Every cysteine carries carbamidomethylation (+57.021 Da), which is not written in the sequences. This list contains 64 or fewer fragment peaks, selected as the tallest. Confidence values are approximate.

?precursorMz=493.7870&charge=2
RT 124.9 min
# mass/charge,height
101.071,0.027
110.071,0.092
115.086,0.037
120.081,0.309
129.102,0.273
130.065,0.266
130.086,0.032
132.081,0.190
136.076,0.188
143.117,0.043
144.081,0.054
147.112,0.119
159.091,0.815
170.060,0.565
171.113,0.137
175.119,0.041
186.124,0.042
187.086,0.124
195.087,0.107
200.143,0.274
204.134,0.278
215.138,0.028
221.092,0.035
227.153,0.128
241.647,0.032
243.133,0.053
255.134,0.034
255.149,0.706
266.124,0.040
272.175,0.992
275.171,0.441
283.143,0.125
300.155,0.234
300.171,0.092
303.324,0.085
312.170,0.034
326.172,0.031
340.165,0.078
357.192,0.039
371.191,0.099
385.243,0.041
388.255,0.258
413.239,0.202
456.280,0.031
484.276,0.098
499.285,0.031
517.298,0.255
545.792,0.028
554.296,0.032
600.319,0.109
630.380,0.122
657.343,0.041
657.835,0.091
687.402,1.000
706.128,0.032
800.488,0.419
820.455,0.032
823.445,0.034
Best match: WLGIELAGK
Probability: 0.99
Other candidates: none in contention
Modifications: none; Backbone bonds with an ion: 8 of 8; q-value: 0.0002; From protein: D-3-phosphoglycerate dehydrogenase (serA, B9L9K8); Location: 134-142; Order taken from the database: none
Labelled peaks:
129.102	y1-H2O
130.086	y1-NH3
143.117	internal LG-CO
147.112	y1
159.091	imm(W)
171.113	internal LG
186.124	y2-H2O
204.134	y2
215.138	internal IE-CO
243.133	internal IE
272.175	a2
275.171	y3
300.155	internal GIE
300.171	b2
357.192	b3
371.191	internal ELAG
388.255	y4
413.239	internal LGIE
499.285	y5-H2O
517.298	y5
630.380	y6
687.402	y7
800.488	y8

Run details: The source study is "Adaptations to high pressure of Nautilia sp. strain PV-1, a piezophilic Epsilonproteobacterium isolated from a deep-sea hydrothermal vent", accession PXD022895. The sample is from Nautilia sp. PV-1. Conditions of this sample: strain: PV-1; material: cells; genome: NZ_CP026530. Digestion was done with trypsin. MS instrument: Q Exactive HF.